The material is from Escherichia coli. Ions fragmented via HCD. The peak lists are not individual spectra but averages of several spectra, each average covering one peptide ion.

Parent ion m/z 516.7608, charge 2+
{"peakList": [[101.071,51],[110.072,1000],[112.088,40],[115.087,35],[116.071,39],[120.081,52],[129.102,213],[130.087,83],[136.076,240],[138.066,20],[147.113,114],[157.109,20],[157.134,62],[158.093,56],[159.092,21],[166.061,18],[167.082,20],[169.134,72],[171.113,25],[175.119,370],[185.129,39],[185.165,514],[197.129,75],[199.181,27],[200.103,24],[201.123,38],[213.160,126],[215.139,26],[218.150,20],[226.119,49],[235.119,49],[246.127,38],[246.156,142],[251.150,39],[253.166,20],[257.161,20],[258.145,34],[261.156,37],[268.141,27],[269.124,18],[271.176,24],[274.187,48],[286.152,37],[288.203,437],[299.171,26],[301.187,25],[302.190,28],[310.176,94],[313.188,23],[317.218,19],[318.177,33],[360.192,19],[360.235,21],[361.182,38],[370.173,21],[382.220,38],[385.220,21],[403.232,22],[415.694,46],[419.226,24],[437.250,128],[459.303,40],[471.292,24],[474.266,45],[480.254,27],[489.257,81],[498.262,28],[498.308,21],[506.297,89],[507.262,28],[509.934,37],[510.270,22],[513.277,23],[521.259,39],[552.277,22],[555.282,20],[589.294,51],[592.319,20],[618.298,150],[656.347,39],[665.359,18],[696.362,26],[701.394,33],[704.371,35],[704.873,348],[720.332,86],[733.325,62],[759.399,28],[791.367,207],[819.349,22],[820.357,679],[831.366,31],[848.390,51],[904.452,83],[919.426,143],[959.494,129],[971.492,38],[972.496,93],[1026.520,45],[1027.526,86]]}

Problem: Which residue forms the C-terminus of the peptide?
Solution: Arginine, R.

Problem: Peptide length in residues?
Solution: 9 residues in total.

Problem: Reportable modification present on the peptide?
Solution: Nope.

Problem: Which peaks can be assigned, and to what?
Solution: y1 +R (175.119) | y2 +A (246.156) | y3 +D (361.182) | y4 +I (474.266) | y5 +D (589.294) | y6 +M (720.332) | y7 +Q (848.390) | y8 +A (919.426) | b2 +IA (185.129) | b3 +Q (313.188) | y1-H2O (157.109) | y1-NH3 (158.093) | y7-NH3 (831.366) | y7-H2O++ (415.694) | a2 (157.134) | imm. Q (101.071) | imm. R-NH3 (112.088)

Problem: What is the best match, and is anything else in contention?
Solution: IAQMDIDAR [0.99]